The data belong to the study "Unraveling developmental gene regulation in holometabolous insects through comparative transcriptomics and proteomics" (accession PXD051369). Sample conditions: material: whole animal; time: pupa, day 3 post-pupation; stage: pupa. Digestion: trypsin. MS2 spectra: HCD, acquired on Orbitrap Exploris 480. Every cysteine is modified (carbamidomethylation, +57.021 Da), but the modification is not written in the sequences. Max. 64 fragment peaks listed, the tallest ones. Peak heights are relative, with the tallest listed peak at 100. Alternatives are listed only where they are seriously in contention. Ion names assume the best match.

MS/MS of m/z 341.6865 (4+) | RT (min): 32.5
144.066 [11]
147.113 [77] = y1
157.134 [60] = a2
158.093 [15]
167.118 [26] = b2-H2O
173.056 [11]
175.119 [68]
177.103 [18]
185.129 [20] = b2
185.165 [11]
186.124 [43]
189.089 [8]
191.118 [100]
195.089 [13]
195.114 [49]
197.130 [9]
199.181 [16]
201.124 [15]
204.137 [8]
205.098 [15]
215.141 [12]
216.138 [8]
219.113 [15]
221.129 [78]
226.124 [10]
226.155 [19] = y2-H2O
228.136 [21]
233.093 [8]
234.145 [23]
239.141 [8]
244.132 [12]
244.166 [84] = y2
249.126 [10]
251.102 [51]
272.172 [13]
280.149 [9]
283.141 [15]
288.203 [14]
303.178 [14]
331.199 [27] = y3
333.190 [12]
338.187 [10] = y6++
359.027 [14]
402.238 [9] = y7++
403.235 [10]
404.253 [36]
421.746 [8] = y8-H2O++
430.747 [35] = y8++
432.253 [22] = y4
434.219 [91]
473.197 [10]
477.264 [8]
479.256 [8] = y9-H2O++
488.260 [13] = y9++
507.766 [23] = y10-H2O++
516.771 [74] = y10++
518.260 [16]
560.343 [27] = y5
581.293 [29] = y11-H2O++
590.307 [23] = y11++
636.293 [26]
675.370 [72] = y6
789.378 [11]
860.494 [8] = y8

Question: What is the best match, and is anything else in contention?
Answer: LAFGDGKDKTSPK (0.99)

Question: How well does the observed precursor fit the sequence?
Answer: Error +1.9 ppm vs. calculated m/z 341.6859.